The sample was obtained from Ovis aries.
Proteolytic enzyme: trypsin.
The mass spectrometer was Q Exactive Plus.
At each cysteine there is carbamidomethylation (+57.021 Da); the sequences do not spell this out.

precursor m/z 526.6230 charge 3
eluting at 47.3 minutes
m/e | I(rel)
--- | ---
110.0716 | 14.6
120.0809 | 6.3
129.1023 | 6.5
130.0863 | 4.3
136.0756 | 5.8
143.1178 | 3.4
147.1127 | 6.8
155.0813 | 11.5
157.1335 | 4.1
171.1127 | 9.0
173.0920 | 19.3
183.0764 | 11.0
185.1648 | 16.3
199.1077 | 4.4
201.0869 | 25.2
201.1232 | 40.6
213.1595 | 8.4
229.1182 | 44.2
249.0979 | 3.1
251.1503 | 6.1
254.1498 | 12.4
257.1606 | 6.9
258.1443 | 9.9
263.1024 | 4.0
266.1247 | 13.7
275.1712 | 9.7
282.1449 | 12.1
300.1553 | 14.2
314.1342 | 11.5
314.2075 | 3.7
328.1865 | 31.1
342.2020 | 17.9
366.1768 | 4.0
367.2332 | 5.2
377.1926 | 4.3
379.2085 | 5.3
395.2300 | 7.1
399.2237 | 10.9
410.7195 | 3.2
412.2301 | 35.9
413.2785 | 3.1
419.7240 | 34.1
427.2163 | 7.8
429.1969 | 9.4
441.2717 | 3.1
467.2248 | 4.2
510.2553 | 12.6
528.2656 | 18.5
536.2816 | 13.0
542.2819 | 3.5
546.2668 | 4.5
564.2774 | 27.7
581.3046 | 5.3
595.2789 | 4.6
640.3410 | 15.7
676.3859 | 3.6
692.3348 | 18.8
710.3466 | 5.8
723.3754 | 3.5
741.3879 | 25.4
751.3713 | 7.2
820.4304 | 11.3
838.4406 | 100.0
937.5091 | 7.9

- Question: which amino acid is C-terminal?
  Lysine (K).

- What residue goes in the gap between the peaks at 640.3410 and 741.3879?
  gap=101.0469; residue=threonine (T); residue mass=101.0477

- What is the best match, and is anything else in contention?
  EAVLDIVPTDIHQK (prob. 99%)

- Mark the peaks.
  imm(H) = 110.0716, y1-H2O = 129.1023, y1-NH3 = 130.0863, internal-AV-CO = 143.1178, y1 = 147.1127, internal-AV = 171.1127, a2 = 173.0920, b2-H2O = 183.0764, internal-VL-CO = 185.1648, internal-PT = 199.1077, b2 = 201.0869, internal-LD-CO = 201.1232, internal-VL = 213.1595, internal-LD = 229.1182, internal-IH = 251.1503, y2-H2O = 257.1606, y2-NH3 = 258.1443, internal-HQ = 266.1247, y2 = 275.1712, b3-H2O = 282.1449, b3 = 300.1553, internal-PTD = 314.1342, internal-VLD = 328.1865, internal-LDI = 342.2020, internal-DIH = 366.1768, internal-IHQ = 379.2085, b4-H2O = 395.2300, internal-AVLD = 399.2237, y7-H2O++ = 410.7195, y3 = 412.2301, y7++ = 419.7240, internal-PTDI = 427.2163, internal-VLDI = 441.2717, internal-TDIH = 467.2248, b5-H2O = 510.2553, b5 = 528.2656, internal-PTDIH = 564.2774, y5 = 640.3410, internal-PTDIHQ = 692.3348, y6-H2O = 723.3754, y6 = 741.3879, y7-H2O = 820.4304, y7 = 838.4406, y8 = 937.5091